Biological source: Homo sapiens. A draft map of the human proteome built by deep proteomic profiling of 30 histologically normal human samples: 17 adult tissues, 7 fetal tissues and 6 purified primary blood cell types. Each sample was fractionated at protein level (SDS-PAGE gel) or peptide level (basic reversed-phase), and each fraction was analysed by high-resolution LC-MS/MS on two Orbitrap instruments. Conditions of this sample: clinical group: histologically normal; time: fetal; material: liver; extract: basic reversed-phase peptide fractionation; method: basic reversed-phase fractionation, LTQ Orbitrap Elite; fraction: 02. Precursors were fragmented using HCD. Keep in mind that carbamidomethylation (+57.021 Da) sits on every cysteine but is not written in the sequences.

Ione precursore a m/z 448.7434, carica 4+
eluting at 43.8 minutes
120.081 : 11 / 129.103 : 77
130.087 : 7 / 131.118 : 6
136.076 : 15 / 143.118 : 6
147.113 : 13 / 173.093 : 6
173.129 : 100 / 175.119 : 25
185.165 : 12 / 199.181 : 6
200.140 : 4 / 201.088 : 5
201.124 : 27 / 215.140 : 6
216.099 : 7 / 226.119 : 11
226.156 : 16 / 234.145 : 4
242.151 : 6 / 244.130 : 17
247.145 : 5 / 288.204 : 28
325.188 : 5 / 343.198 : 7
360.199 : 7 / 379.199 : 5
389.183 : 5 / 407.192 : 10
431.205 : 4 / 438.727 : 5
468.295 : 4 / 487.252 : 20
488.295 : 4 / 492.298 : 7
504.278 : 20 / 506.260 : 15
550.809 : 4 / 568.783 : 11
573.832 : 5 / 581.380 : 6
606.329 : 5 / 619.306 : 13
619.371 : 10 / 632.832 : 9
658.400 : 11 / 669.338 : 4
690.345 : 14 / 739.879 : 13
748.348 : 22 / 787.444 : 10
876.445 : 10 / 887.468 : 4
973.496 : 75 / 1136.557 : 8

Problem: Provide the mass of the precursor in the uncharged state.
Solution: First m/z − 1.00728, then × 4: 1790.944 Da.

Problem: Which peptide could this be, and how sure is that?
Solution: ISLVDKYPKEDSEIR [99%]

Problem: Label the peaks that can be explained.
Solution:
m/z 173.129: a2
m/z 973.496: y8
m/z 288.204: y2
m/z 201.124: b2
m/z 175.119: y1
m/z 748.348: y6
m/z 504.278: y4
m/z 487.252: y8(2+)
m/z 244.130: y4-NH3(2+)
m/z 226.156: internal PK
m/z 136.076: Imm-Y
m/z 506.260: internal VDKY
m/z 690.345: y11(2+)
m/z 739.879: y12(2+)
m/z 619.306: y5
m/z 568.783: y9(2+)
m/z 876.445: y7
m/z 407.192: internal DKY
m/z 632.832: y10(2+)
m/z 1136.557: y9
m/z 343.198: internal VDK
m/z 438.727: y7(2+)

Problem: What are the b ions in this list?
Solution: b2.